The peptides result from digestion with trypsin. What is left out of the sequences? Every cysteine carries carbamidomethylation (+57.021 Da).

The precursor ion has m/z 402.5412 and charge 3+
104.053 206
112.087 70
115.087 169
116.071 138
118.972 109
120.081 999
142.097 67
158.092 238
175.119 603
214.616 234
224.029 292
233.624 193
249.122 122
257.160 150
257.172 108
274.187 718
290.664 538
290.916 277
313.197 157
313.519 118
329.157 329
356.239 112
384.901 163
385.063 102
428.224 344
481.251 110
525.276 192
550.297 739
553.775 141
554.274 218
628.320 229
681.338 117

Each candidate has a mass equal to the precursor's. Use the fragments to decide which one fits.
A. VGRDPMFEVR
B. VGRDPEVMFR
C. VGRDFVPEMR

Candidate A.

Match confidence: confident
Assignments: 104.053 imm(M); 112.087 imm(R-NH3); 120.081 imm(F); 158.092 y1-NH3; 175.119 y1; 214.616 b4++; 257.160 y2-NH3; 274.187 y2; 313.197 b3; 329.157 internal-GRD; 428.224 b4; 525.276 b5; 550.297 y4; 553.775 y9++; 681.338 y5